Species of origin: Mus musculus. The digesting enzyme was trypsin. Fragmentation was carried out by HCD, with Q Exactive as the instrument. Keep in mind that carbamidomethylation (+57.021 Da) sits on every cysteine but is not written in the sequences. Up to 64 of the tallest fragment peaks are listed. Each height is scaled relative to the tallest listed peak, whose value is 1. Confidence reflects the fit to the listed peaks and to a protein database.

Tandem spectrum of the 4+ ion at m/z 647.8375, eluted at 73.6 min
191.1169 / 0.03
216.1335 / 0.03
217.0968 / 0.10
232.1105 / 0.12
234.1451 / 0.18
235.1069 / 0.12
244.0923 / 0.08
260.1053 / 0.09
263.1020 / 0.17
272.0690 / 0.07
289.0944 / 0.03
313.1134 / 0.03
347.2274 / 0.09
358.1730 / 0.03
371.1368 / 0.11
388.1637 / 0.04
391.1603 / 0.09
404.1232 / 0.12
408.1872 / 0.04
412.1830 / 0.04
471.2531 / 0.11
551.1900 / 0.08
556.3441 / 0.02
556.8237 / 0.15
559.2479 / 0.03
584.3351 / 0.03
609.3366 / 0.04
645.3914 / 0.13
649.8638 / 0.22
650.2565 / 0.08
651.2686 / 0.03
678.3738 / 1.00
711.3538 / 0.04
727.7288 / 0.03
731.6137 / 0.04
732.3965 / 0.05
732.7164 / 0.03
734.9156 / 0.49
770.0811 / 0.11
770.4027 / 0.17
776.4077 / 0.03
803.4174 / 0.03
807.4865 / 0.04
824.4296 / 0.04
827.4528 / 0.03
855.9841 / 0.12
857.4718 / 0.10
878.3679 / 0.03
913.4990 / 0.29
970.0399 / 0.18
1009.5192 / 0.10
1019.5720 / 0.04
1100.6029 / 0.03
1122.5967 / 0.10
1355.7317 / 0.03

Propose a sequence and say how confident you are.
1) FDQCVLDK(gg)LGWVRPDLGQLSK, secure, 99%

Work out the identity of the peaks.
216.1335 (y2-H2O); 232.1105 (CV-CO internal); 234.1451 (y2); 235.1069 (a2); 244.0923 (DQ internal); 260.1053 (CV internal); 263.1020 (b2); 289.0944 (QC internal); 347.2274 (y3); 358.1730 (DK(gg) internal); 388.1637 (QCV internal); 391.1603 (b3); 404.1232 (DQC internal); 471.2531 (LDK(gg) internal); 551.1900 (b4); 556.8237 (y10++); 584.3351 (LDK(gg)L internal); 609.3366 (y15+++); 645.3914 (y6); 649.8638 (y11++); 650.2565 (b5); 678.3738 (y12++); 734.9156 (y13++); 855.9841 (y14++); 857.4718 (y8); 878.3679 (b7); 913.4990 (y15++); 970.0399 (y16++); 1019.5720 (y17++); 1355.7317 (y12)

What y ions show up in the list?
y2, y3, y6, y8, y10, y11, y12, y13, y14, y15, y16 and y17.